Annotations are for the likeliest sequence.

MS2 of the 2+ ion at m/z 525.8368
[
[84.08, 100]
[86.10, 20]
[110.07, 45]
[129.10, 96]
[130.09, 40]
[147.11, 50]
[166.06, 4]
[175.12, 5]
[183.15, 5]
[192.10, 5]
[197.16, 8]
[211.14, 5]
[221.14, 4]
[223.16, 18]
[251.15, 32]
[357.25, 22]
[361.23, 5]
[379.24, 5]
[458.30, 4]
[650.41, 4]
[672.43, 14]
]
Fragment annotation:
y1	147.11
y3	357.25
y4	458.30
y6	672.43
b3	379.24
y1-H2O	129.10
y1-NH3	130.09
y4-NH3 2+	221.14
b3-H2O	361.23
internal PI-CO	183.15
internal PI	211.14
internal IH-CO	223.16
internal IH	251.15
Imm-K-NH3	84.08
Imm-L/I	86.10
Imm-H	110.07
ID: KIHITTPIK [0.99]
Formula: C49H87N13O12
Monoisotopic mass: 1049.6597 Da
Explained intensity: 95%
Bond coverage: 4 of 8
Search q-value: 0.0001
Observed mass: 1049.659 Da
Residues whose order the peaks leave open: K1-H3, I4-T5, P7-I8

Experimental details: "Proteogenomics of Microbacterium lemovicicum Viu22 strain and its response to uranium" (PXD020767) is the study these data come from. Material from Microbacterium sp. LEw-1055 was analysed. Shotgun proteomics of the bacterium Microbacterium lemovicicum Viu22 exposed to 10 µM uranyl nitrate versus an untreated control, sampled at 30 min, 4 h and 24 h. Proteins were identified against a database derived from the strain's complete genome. The proteins had been digested by trypsin. Note that the instrument was Q Exactive HF.